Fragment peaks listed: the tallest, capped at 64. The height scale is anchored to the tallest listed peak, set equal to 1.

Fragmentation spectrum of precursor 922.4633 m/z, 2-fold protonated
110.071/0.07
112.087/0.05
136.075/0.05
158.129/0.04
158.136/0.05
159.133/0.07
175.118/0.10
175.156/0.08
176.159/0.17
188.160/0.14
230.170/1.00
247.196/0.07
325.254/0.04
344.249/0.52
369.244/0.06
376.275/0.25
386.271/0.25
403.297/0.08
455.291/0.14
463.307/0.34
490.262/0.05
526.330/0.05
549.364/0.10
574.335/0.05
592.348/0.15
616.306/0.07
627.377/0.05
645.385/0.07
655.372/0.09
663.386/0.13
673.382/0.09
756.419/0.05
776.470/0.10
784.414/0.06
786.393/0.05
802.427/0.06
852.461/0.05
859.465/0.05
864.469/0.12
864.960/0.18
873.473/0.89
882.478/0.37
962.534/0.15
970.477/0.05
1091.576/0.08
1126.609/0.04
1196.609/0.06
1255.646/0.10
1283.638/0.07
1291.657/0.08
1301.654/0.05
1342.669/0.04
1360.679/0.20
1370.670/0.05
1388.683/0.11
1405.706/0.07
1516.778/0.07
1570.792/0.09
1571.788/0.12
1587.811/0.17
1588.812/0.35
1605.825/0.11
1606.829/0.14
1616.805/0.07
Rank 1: (+229.16)-RS(+79.97)AEEGELAESK(+229.16)
Certainty: confident, 99%
Modified residues: a TMT 6/10/11-plex tag on the N-terminus, phosphorylation on S2 and a TMT 6/10/11-plex tag on K12
Calculated monoisotopic mass: 1842.9130 Da
Error: -0.5 ppm
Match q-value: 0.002
Protein: 182 kDa tankyrase-1-binding protein (TNKS1BP1, Q9C0C2)
Location: 1665-1676
Peptide ends: one end was not made by the enzyme
Peaks accounted for:
376.275  y(1)
463.307  y(2)
592.348  y(3)
663.386  y(4)
776.470  y(5)
962.534  y(7)
1091.576  y(8)
1291.657  y(10)
386.271  b(1)
574.335  y(3)-H2O
1360.679  y(11)-H3PO4
455.291  b(2)-H3PO4
526.330  b(3)-H3PO4
655.372  b(4)-H3PO4
784.414  b(5)-H3PO4
970.477  b(7)-H3PO4
1283.638  b(10)-H3PO4
1370.670  b(11)-H3PO4
873.473  precursor-H3PO4(2+)
112.087  imm(R-NH3)
230.170  intact tag

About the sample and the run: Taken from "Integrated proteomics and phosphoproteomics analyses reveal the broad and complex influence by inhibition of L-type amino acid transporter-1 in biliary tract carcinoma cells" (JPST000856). The biological source of the sample is Homo sapiens. Protease used: trypsin. The peptides were measured on Q Exactive.